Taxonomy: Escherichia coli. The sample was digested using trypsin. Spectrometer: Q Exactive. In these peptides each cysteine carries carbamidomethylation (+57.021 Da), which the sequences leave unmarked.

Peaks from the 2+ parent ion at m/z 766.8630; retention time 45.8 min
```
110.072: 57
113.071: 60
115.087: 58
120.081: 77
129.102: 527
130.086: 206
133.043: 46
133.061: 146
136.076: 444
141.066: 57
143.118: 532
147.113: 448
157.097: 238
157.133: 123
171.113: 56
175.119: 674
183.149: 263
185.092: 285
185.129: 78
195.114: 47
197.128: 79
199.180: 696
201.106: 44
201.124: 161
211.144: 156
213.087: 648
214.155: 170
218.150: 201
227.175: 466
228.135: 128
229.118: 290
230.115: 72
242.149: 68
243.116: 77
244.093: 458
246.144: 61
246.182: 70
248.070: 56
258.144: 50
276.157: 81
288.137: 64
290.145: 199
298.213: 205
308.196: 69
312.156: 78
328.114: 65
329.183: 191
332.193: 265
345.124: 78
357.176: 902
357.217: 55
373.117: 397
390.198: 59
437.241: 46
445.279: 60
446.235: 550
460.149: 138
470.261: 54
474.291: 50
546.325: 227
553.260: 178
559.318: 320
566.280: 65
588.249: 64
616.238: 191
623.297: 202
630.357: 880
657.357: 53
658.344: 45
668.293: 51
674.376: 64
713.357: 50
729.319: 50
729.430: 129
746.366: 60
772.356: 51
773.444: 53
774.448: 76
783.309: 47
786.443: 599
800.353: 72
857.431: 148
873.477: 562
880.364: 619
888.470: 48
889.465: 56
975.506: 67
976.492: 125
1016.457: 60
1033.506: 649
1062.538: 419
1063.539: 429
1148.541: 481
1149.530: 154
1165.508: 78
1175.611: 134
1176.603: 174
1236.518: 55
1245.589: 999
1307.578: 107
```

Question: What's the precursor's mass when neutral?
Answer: 1531.711 Da, from (m/z − 1.00728) × 2.

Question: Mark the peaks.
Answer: 175.119 y1, 290.145 y2, 446.235 y4, 559.318 y5, 630.357 y6, 729.430 y7, 786.443 y8, 873.477 y9, 437.241 y9 2+, 1033.506 y10, 1148.541 y11, 1245.589 y12, 623.297 y12 2+, 157.097 b2, 288.137 b3, 129.102 a2, 228.135 int(GVA), 242.149 int(ALG), 373.117 int(PDC), 460.149 int(PDCS), 616.238 int(PDCSGV), 133.043 imm C(cam)

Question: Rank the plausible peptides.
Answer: VGMPDCSGVALGVDR
Posterior probability: 99%
Also possible: none found

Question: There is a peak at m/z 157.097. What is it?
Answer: Peak m/z 157.097 -> b2: the first 2 residues (VG), charge 1+.

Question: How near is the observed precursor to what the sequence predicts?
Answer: Compared with the calculated m/z (766.8634), the error amounts to -0.6 ppm.

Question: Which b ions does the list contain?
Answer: b2 and b3.